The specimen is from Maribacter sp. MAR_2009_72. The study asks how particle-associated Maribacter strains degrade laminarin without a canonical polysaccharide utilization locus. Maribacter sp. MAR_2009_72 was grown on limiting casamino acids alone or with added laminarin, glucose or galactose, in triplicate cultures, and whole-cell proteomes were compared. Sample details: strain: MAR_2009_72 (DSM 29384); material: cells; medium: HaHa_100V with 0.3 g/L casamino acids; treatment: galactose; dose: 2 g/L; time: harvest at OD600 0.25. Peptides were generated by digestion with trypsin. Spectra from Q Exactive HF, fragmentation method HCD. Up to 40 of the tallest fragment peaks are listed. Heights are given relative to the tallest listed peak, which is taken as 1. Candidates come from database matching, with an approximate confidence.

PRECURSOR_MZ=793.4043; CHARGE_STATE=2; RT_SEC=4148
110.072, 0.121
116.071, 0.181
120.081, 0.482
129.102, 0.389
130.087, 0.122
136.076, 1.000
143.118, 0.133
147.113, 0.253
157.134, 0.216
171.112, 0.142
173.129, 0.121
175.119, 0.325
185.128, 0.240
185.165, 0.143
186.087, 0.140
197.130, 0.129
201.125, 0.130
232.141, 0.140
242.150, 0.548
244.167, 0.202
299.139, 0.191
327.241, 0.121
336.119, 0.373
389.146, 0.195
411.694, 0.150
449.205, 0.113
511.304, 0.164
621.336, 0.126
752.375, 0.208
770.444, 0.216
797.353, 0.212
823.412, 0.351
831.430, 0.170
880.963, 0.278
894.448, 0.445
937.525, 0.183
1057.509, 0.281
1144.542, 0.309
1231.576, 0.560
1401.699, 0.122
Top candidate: ALGLSSYAAMEAFVR [0.99]
PTMs: none
Formula: C71H112N18O21S
Calculated mass: 1584.7970 Da
Explained intensity: 57%
Cleavages seen: 10 of 14
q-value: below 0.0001
Order taken from the database: A1-L2, E11-V14
Labelled peaks: imm(F) 120.081, imm(Y) 136.076, LG-CO internal 143.118, a2 157.134, LG internal 171.112, LS-CO internal 173.129, y1 175.119, b2 185.128, LS internal 201.125, b3 242.150, y5 621.336, y6 752.375, y7 823.412, y8 894.448, y9 1057.509, y10 1144.542, y11 1231.576